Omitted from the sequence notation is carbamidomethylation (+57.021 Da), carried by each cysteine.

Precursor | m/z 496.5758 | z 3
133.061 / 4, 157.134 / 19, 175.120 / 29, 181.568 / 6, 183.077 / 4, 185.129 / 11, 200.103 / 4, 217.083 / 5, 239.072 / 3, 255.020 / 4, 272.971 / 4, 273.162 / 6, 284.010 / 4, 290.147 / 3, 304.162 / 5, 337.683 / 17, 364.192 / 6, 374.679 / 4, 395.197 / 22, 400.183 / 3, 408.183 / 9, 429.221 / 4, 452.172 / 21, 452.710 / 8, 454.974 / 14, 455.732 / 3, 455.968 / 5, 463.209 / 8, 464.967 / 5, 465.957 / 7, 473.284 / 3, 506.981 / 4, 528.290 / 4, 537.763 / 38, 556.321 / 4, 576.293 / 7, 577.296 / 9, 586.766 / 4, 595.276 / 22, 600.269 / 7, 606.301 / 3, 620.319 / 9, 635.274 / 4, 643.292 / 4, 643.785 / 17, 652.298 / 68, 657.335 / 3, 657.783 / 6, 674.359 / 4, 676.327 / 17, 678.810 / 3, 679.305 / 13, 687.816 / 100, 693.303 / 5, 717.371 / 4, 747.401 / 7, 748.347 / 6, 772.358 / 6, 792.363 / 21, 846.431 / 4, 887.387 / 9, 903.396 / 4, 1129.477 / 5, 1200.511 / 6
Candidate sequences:
1. IANDK[Acetyl]DDEVRDR, probability 99%
PTMs: acetylation on K5; Molecular formula: C59H98N20O25; Calculated monoisotopic mass: 1486.7012 Da; Precursor mass error: +2.9 ppm; Explained intensity: 62%; Bond coverage: 10 of 11; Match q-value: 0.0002; From protein: Coatomer subunit gamma (SEC21, P32074); Residues: 537-548; Observed mass: 1486.706 Da; Order not shown by the fragments: V9-R10
Peak annotations:
m/z 157.134: a2
m/z 175.120: y1
m/z 185.129: b2
m/z 273.162: y4++
m/z 290.147: y2
m/z 337.683: y5++
m/z 395.197: y6++
m/z 400.183: int NDK[Acetyl]
m/z 429.221: y3-NH3
m/z 452.710: y7++
m/z 528.290: y4-NH3
m/z 537.763: y8++
m/z 586.766: y9-NH3++
m/z 595.276: y9++
m/z 643.292: y10-H2O++
m/z 643.785: y10-NH3++
m/z 652.298: y10++
m/z 657.335: y5-NH3
m/z 674.359: y5
m/z 678.810: y11-H2O++
m/z 679.305: y11-NH3++
m/z 687.816: y11++
m/z 772.358: y6-NH3
m/z 887.387: y7-NH3

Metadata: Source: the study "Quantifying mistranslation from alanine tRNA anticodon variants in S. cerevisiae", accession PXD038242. Source organism: Saccharomyces cerevisiae. Sample conditions: material: cells; medium: medium lacking leucine and uracil. Protein cleavage by trypsin. Instrument and fragmentation method: Orbitrap Eclipse, HCD.